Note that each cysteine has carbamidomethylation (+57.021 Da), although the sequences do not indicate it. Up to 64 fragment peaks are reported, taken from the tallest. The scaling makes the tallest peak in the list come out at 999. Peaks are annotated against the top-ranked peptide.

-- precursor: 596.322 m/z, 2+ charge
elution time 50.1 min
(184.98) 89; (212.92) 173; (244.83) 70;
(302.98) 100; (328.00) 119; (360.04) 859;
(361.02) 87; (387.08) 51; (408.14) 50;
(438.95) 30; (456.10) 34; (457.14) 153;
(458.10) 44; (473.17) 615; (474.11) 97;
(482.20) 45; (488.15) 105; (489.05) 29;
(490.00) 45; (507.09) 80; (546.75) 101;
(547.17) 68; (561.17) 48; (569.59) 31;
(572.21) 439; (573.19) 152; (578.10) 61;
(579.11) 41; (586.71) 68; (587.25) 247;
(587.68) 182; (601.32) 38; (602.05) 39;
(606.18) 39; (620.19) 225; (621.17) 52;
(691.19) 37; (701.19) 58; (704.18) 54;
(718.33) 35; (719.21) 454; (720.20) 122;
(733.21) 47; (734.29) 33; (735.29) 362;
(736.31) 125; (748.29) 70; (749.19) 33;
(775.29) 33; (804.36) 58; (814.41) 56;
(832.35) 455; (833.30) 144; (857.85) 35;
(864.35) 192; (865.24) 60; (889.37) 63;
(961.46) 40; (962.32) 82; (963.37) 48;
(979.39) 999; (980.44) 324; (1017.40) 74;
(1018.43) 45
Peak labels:
ion	m/z
y2+ +QR	302.98
y3+ +G	360.04
y4+ +I	473.17
y5+ +V	572.21
y6+ +Y	735.29
y7+ +E	864.35
y8+ +D	979.39
y9++ +L	546.75
b2+ +VL	212.92
b3+ +D	328.00
b4+ +E	457.14
b5+ +Y	620.19
b6+ +V	719.21
b7+ +I	832.35
b8+ +G	889.37
b9+ +Q	1017.40
y4-NH3+	456.10
y6-NH3+	718.33
y8-NH3+	962.32
b6-H2O+	701.19
b7-H2O+	814.41
a2+	184.98
a7+	804.36
prec-H2O++	587.25
y3+ 13C	361.02
b4+ 13C	458.10
y4+ 13C	474.11
y5+ 13C	573.19
b5+ 13C	621.17
b6+ 13C	720.20
y6+ 13C	736.31
b7+ 13C	833.30
y7+ 13C	865.24
y8-NH3+ 13C	963.37
y8+ 13C	980.44
b9+ 13C	1018.43
Proposed sequence: VLDEYVIGQR
Confidence: 0.99
Molecular formula: C53H86N14O17; Monoisotopic mass: 1190.6295 Da; Explained intensity: 83%

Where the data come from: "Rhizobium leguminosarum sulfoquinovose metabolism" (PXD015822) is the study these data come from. This sample is of Rhizobium cf. leguminosarum origin. Whole-cell lysates in SDS buffer, acetone precipitation, urea/thiourea resuspension, TCEP reduction, chloroacetamide alkylation, overnight trypsin digestion, C18 StageTip cleanup; label-free DDA on LTQ Orbitrap Elite. Sample conditions: material: whole cell lysate; treatment: sulfoquinovose. Enzyme used for proteolysis: trypsin. Data were collected with CID fragmentation on LTQ Orbitrap Elite. Low-resolution MS/MS; allow 0.5 m/z on fragment masses.